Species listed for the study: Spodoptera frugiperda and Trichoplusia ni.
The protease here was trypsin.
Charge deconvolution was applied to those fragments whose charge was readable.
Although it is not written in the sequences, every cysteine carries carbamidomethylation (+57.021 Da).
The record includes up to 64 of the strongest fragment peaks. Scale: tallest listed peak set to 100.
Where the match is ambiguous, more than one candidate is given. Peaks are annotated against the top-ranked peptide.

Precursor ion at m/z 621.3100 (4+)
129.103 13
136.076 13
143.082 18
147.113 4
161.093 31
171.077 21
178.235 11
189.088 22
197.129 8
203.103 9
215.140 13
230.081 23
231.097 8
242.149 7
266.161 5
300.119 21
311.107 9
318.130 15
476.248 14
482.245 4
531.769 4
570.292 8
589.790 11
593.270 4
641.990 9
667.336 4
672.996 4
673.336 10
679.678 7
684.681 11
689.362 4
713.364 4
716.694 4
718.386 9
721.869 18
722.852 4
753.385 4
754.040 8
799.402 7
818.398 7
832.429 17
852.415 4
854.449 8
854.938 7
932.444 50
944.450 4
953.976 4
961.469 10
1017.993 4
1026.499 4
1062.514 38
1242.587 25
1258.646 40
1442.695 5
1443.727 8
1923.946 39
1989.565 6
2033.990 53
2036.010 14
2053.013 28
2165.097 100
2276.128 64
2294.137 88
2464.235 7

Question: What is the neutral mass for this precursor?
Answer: 2481.211 Da, which is the difference m/z − 1.00728 multiplied by 4.

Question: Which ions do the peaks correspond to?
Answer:
mz,ion
147.113,y_1+
718.386,y_6+
832.429,y_7+
961.469,y_8+
1062.514,y_9+
531.769,y_9++
1258.646,y_11+
673.336,y_12++
721.869,y_13++
854.449,y_15++
1923.946,y_17+
641.990,y_17+++
1026.499,y_18++
684.681,y_18+++
2165.097,y_19+
2294.137,y_20+
189.088,b_2+
318.130,b_3+
129.103,y_1-H2O+
944.450,y_8-NH3+
713.364,y_13-NH3++
953.976,y_17-NH3++
2033.990,y_18-H2O+
1017.993,y_18-NH3++
2276.128,y_20-H2O+
171.077,b_2-H2O+
300.119,b_3-H2O+
161.093,a_2+
197.129,PV internal
203.103,TE-CO internal
231.097,TE internal
242.149,IQ internal
266.161,HK internal

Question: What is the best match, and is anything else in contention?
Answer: STEIQSEHKPSPVTENNQSNKK [99%]

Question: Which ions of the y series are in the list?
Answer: y1, y6, y7, y8, y9, y11, y12, y13, y15, y17, y18, y19 and y20.

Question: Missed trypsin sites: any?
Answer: 1: after K21.

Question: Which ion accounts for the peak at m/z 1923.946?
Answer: m/z 1923.946 is due to y_17+, that is, the last 17 residues (SEHKPSPVTENNQSNKK), charge 1+.